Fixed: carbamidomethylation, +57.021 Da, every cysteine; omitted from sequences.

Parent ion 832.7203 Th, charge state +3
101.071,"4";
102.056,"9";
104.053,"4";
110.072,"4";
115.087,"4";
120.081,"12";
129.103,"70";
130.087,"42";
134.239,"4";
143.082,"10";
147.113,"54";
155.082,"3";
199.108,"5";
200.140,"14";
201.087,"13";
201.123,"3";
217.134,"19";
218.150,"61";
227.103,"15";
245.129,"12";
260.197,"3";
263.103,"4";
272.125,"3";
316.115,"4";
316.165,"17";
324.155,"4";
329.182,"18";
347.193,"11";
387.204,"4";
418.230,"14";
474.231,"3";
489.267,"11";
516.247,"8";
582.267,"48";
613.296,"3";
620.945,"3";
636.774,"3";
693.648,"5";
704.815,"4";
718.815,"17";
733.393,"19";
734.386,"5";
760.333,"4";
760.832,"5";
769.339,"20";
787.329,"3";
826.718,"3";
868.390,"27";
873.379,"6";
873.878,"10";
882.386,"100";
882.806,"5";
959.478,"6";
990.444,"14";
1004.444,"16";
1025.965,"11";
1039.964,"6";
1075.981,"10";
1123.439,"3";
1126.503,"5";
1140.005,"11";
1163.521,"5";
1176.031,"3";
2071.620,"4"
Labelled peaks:
147.113 y1
218.150 y2
347.193 y3
418.230 y4
489.267 y5
733.393 y7
959.478 y9
474.231 b7++
1163.521 b9
582.267 b9++
718.815 b12++
769.339 b13++
882.386 b15++
1004.444 b17++
1039.964 b18++
1140.005 b20++
129.103 y1-H2O
130.087 y1-NH3
200.140 y2-H2O
201.123 y2-NH3
329.182 y3-H2O
760.333 b13-H2O++
760.832 b13-NH3++
873.379 b15-H2O++
873.878 b15-NH3++
826.718 precursor-H2O+++
115.087 AA-CO internal
143.082 AA internal
199.108 PT internal
201.087 AE internal
217.134 PF-CO internal
227.103 PE internal
245.129 PF internal
272.125 AAE internal
316.165 PFA internal
324.155 PEP internal
387.204 PFAA internal
516.247 PFAAE internal
613.296 PEPFAA internal
102.056 E immonium
120.081 F immonium
Best hit: CPTFRRETDGSETPEPFAAEAK
ID confidence: good, 90%
Chemical formula: C106H162N30O38S | Precursor error: +0.1 ppm | Backbone bonds with an ion: 10 of 21 | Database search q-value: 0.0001 | Taxon: Mus musculus | Measured neutral mass: 2495.139 Da | Residues whose order the peaks leave open: C1-E7, T8-D9, G10-E12, P14-E15, P16-F17

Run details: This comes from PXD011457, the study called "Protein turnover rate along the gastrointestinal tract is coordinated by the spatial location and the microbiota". Source organism: Mus musculus. Experimental condition: fraction: SAX fraction pH 11. Protease for the digest: trypsin. Fragmentation mode: HCD.